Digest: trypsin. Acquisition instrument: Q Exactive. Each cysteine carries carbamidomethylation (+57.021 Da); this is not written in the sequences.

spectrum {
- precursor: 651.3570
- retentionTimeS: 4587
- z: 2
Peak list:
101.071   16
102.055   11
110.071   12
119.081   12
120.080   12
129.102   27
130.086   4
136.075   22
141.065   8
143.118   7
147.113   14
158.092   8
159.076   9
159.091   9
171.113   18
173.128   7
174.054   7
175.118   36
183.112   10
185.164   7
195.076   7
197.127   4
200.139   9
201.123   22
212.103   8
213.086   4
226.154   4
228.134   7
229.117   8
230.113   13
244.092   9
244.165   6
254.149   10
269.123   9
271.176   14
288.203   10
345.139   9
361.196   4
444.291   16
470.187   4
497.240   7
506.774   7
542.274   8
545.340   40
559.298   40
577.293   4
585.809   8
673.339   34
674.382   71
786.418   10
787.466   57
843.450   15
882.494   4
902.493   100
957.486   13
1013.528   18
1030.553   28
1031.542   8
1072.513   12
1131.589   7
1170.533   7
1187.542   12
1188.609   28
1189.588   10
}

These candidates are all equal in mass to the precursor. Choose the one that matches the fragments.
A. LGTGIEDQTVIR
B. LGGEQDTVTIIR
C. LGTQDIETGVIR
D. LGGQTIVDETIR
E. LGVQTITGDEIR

Choice C, LGTQDIETGVIR. Totals of matched b and y ions: 6 for A, 6 for B, 11 for C, 6 for D and 5 for E.

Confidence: confident
Matched peaks: y8 = 902.493 | y6 = 674.382 | y7 = 787.466 | y5 = 545.340 | y1 = 175.118 | y9 = 1030.553 | y11 = 1188.609 | int DI-28 = 201.123 | y9-17 = 1013.528 | b2 = 171.113 | y4 = 444.291 | immonium Q = 101.071 | y2-17 = 271.176 | int TQ = 230.113 | immonium E = 102.055 | b3-18 = 254.149 | y2 = 288.203 | int TQD = 345.139 | int QD = 244.092 | int GT = 159.076 | int TQ-18 = 212.103 | int DI = 229.117 | int GT-18 = 141.065 | y1-17 = 158.092 | y11-18^2 = 585.809 | y9-18^2 = 506.774 | a2 = 143.118 | y10 = 1131.589 | b5-18 = 497.240 | a3 = 244.165